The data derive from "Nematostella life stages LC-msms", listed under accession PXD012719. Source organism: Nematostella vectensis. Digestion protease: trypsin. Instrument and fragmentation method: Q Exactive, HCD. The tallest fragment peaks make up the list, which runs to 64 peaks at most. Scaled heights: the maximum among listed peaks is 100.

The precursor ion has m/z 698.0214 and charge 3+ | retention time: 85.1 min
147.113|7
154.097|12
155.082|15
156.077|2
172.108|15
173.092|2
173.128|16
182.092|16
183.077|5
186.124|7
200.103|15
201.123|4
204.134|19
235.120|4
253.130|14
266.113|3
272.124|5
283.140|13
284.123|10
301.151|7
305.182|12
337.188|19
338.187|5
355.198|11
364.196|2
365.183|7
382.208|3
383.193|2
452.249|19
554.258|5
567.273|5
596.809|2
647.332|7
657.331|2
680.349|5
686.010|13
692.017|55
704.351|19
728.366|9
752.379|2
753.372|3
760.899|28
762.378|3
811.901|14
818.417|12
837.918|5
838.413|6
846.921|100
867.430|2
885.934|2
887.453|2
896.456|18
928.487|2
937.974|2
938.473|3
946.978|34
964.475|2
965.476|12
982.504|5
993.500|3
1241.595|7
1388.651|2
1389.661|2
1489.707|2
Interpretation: QATVGDINTARPGMLDFTGK - 0.99
Modified residues: none; Theoretical neutral mass: 2091.0419 Da; Precursor mass error: +0.2 ppm; From protein: ACB domain-containing protein (NEMVEDRAFT_v1g81002, A7RG39); Measured neutral mass: 2091.042 Da; Order not fixed by the main ion series: A10-R11, P12-L15
Marked peaks:
y16^2+ 846.92
p-18^3+ 692.02
y18^2+ 946.98
y14^2+ 760.90
y2 204.13
y13^2+ 704.35
y4 452.25
y17^2+ 896.46
b2-18 182.09
int. TV-28 173.13
int. PG 155.08
a2 172.11
b2 200.10
b16-18^2+ 811.90
b3-18 283.14
y3 305.18
y15^2+ 818.42
y9 965.48
b3-17 284.12
y1 147.11
b3 301.15
y2-18 186.12
y12^2+ 647.33
y16-17^2+ 838.41
b2-17 183.08
y5 567.27
y19^2+ 982.50
b6-18 554.26
int. VGD 272.12
y16-18^2+ 837.92
int. TV 201.12
b4-18 382.21
y18-17^2+ 938.47
b17-17^2+ 885.93
y11^2+ 596.81
int. AT 173.09
b19-18^2+ 964.48
b4-17 383.19
y17-18^2+ 887.45
y14-17^2+ 752.38
y18-18^2+ 937.97